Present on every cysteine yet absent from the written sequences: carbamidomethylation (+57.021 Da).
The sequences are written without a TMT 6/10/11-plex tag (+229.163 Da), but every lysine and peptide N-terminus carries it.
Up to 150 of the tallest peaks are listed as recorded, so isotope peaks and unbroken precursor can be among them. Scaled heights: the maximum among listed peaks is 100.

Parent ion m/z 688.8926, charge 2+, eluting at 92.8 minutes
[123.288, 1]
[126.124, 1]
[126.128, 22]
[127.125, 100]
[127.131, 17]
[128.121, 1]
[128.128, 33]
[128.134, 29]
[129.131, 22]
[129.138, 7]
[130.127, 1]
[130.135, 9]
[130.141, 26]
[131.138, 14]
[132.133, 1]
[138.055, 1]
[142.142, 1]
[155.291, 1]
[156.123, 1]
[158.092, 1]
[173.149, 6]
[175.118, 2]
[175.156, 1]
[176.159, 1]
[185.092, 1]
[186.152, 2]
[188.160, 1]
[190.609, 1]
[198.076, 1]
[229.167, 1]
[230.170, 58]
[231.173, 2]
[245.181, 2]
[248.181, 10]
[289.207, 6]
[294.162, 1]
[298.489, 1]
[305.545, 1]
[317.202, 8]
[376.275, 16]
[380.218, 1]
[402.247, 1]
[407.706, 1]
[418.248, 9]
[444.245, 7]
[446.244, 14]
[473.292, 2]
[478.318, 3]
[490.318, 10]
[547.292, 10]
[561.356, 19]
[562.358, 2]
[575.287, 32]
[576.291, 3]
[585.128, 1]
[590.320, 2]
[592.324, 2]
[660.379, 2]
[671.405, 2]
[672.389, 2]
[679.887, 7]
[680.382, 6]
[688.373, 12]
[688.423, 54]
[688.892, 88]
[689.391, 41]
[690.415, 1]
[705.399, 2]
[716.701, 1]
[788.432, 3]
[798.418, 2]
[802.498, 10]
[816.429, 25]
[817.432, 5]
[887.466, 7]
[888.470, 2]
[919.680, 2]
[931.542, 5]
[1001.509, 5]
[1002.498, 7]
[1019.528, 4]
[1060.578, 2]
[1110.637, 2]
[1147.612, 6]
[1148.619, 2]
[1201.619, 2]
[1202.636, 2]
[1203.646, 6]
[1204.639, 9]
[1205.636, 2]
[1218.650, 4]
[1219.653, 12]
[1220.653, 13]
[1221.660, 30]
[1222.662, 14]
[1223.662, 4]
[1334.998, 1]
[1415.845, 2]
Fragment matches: 376.275 [y1], 490.318 [y2], 561.356 [y3], 802.498 [y5], 931.542 [y6], 1060.578 [y7], 317.202 [b1], 446.244 [b2], 575.287 [b3], 816.429 [b5], 887.466 [b6], 1001.509 [b7], 473.292 [y2-NH3], 671.405 [y4-H2O], 672.389 [y4-NH3], 798.418 [b5-H2O], 289.207 [a1], 418.248 [a2], 547.292 [a3], 788.432 [a5], 679.887 [p-H2O(2+)], 688.892 [p(2+)], 230.170 [cleaved tag], 126.124 [reporter], 126.128 [reporter], 127.125 [reporter], 127.131 [reporter], 128.128 [reporter], 128.134 [reporter], 129.131 [reporter], 129.138 [reporter], 130.135 [reporter], 130.141 [reporter], 131.138 [reporter], 231.173 [cleaved tag M+1], 562.358 [y3 M+1], 576.291 [b3 M+1], 689.391 [p(2+) M+1], 817.432 [b5 M+1], 888.470 [b6 M+1]
Call: SEELQANK - 99%
Elemental formula: C53[13C]8H103N13[15N]2O20
Calculated mass: 1375.7713 Da
Mass error: -0.5 ppm
Explained intensity: 72%
Backbone bonds with an ion: 6 of 7
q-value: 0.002
Observed mass: 1375.771 Da
Termini: one end was not made by the enzyme

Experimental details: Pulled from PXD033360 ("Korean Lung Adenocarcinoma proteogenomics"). This sample is of Homo sapiens origin. Recorded for this sample: material: lung tissue; clinical group: never-smoker lung adenocarcinoma without EGFR or ALK alteration; extract: tryptic peptides, high-pH reversed-phase fraction, global proteome; fraction: 2. enzyme=trypsin. Instrument and fragmentation method: Q Exactive, HCD.